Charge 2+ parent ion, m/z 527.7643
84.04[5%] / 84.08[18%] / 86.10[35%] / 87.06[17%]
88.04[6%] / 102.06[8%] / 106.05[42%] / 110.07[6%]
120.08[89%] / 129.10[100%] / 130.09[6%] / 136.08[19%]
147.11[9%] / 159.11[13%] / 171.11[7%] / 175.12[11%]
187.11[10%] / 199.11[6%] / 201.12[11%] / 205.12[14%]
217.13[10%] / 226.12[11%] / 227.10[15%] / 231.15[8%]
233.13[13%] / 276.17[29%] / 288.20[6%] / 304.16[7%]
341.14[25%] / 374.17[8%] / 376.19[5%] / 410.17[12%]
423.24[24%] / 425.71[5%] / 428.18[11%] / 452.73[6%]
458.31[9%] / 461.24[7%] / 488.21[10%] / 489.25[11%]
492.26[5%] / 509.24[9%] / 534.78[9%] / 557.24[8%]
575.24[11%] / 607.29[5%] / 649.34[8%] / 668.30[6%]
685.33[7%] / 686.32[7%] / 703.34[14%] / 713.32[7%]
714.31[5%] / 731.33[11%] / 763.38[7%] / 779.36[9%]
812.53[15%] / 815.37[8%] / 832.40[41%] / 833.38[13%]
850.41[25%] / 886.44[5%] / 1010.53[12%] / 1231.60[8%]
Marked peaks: 106.05 = y1 +S | 205.12 = y2 +V | 779.36 = y7 | 276.17 = b2 +FK | 423.24 = b3 +F | 649.34 = b5 +PE | 763.38 = b6 +N | 850.41 = b7 +S | 425.71 = b7(2+) | 88.04 = y1-18 | 187.11 = y2-18 | 832.40 = b7-18 | 833.38 = b7-17 | 341.14 = PEN internal | 374.17 = FPE internal | 428.18 = PENS internal | 488.21 = FPEN internal | 84.04 = immonium E-18 | 84.08 = immonium K-17 | 87.06 = immonium N | 102.06 = immonium E | 120.08 = immonium F
Match: FKFPENSVS
Probability correct: 99%
PTMs: none
Elemental formula: C49H71N11O15
Precursor error: +0.9 ppm
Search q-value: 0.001
From protein: 40S ribosomal protein S3 (SMACR_01921, A0A8S8ZF38)
Species: Sordaria macrospora
Specificity: one end was not made by the enzyme
Order taken from the database: F1-K2, P4-E5

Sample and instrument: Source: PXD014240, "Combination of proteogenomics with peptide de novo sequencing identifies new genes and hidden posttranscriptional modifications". Source organism: Sordaria macrospora. Recorded for this sample: strain: R19027 (wild type); genotype: wild type; genome: PRJNA391581; material: mycelium; time: 7 days; medium: BMM liquid medium; method: trypsin digestion, pH 8. Enzyme: trypsin.